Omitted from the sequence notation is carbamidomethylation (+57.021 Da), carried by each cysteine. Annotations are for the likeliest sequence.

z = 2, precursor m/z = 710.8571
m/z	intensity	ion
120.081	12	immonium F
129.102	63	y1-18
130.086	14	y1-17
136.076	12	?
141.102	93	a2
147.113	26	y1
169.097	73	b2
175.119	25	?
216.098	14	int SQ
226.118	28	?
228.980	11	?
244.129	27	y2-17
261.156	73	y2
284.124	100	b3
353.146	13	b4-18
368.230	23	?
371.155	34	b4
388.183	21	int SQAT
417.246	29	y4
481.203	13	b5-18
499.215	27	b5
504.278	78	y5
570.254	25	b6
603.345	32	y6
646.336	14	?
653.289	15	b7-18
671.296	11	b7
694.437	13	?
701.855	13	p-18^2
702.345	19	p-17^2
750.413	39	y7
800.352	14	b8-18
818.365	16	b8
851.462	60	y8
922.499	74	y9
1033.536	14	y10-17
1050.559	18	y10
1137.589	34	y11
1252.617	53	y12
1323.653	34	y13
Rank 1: PADSQATFVSGVNK
Match confidence: 0.99
Lower-ranked matches: none close
Modified residues: none
Theoretical neutral mass: 1419.6994 Da
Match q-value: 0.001
Neutral mass: 1419.700 Da
Order not shown by the fragments: G11-V12

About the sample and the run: Experimental condition: organism: Metallosphaera javensis; material: whole cells; treatment: none (host monoculture). The sample was digested using trypsin. Fragmentation was carried out by HCD, with Orbitrap Exploris 480 as the instrument.